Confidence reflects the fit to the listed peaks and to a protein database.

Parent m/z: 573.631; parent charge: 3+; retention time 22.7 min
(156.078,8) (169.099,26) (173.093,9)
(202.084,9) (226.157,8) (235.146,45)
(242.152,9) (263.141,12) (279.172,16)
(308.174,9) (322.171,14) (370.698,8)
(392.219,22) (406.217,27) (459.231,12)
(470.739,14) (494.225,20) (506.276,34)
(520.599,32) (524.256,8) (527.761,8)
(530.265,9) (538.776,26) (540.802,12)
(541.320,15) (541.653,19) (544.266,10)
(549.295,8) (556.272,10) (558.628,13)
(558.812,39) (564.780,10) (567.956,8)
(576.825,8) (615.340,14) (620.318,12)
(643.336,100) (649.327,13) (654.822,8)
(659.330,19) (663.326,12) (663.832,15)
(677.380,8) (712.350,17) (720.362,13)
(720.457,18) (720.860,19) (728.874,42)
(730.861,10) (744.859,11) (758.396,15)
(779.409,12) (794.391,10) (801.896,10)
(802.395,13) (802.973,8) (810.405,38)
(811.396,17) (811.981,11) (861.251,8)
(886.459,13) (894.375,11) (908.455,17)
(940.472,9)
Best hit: VYSRHPAENGKSNFL [almost certain]
Bond coverage: 13 of 14
Source protein: Beta-2-microglobulin (B2M, P61769)
Taxon: Homo sapiens
Measured neutral mass: 1717.871 Da
Fragment annotation:
(156.078,8) [?] (169.099,26) [int(PA)] (173.093,9) [?]
(202.084,9) [int(SN)] (226.157,8) [?] (235.146,45) [a2]
(242.152,9) [?] (263.141,12) [b2] (279.172,16) [y2]
(308.174,9) [?] (322.171,14) [b5 2+] (370.698,8) [b6 2+]
(392.219,22) [?] (406.217,27) [b7 2+] (459.231,12) [?]
(470.739,14) [b8 2+] (494.225,20) [?] (506.276,34) [b4]
(520.599,32) [?] (524.256,8) [?] (527.761,8) [b9 2+]
(530.265,9) [y10-NH3 2+] (538.776,26) [y10 2+] (540.802,12) [?]
(541.320,15) [?] (541.653,19) [?] (544.266,10) [int(YSRH)]
(549.295,8) [?] (556.272,10) [b10 2+] (558.628,13) [?]
(558.812,39) [?] (564.780,10) [?] (567.956,8) [precursor-NH3 3+]
(576.825,8) [?] (615.340,14) [a5] (620.318,12) [b11 2+]
(643.336,100) [b5] (649.327,13) [?] (654.822,8) [?]
(659.330,19) [?] (663.326,12) [?] (663.832,15) [b12 2+]
(677.380,8) [?] (712.350,17) [b13-NH3 2+] (720.362,13) [y13-NH3 2+]
(720.457,18) [?] (720.860,19) [b13 2+] (728.874,42) [y13 2+]
(730.861,10) [?] (744.859,11) [?] (758.396,15) [?]
(779.409,12) [y7] (794.391,10) [b14 2+] (801.896,10) [y14-NH3 2+]
(802.395,13) [y14-NH3 2+ M+1] (802.973,8) [?] (810.405,38) [y14 2+]
(811.396,17) [?] (811.981,11) [?] (861.251,8) [?]
(886.459,13) [?] (894.375,11) [?] (908.455,17) [y8]
(940.472,9) [b8]

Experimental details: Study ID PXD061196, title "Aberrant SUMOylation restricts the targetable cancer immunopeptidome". The biological source of the sample is Homo sapiens. Experimental condition: strain: Karpas-1106P; material: cells (cell line); health: primary mediastinal large B-cell lymphoma; extract: HLA class-I bound peptides (W6/32 immunopurification). The peptides under study were measured in the absence of a protease digestion step. Instrument: Q Exactive (fragmentation by HCD).